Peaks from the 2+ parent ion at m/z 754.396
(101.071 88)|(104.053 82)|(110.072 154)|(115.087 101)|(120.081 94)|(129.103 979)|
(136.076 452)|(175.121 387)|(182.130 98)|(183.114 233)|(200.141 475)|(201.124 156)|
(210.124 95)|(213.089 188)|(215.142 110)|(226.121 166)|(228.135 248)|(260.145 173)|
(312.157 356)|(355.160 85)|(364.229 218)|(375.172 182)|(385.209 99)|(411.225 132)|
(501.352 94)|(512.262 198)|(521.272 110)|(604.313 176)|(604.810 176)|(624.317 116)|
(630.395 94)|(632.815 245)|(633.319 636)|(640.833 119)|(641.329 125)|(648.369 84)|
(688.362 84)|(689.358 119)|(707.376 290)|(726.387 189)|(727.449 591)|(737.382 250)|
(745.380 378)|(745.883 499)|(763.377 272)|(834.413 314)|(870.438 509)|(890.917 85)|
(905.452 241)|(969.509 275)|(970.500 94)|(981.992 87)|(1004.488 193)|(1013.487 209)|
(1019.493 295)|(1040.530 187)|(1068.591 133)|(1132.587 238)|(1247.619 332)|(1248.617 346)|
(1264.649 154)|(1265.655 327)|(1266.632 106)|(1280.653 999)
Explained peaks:
a1+: 101.071
imm Y: 136.076
y1+: 175.121
a2+: 200.141
b2-H2O+: 210.124
b2+: 228.135
internal VPD: 312.157
internal VPDV: 411.225
y5+: 521.272
y12++: 640.833
y12++ 13C: 641.329
y7-H2O+: 689.358
y7+: 707.376
precursor-NH3++: 745.883
y8+: 870.438
y9+: 969.509
b9-NH3+: 970.500
y12+: 1280.653
Best hit: QVPDVVYSVSATSR
Est. probability: 90%
Modifications: none
Formula: C65H106N18O23
Calculated monoisotopic mass: 1506.7678 Da
Explained intensity: 35%
Bonds covered: 6 of 13
Species: Acididesulfobacillus acetoxydans
Observed mass: 1506.777 Da
Residues the ladder does not order: Q1-V2, P3-V5, S8-V9, S10-S13
Probable second peptide in the scan: MKDLNAASVEAAMR (2+, m/z 753.87): b2+ 260.145, b3+ 375.172, y7+ 763.377, y9+ 905.452, y11+ 1132.587, y12+ 1247.619

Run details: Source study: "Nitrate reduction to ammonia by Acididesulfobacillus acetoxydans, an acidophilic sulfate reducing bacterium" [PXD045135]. Species of origin: Acididesulfobacillus acetoxydans. Recorded for this sample: strain: DSM 29876; material: cells; medium: anoxic basal medium with glycerol and yeast extract; time: mid-exponential phase; treatment: nitrate as electron acceptor (20 mM nitrate). Proteolysis was carried out with trypsin. Tandem mass spectra were obtained on Orbitrap Exploris 480 by means of HCD fragmentation.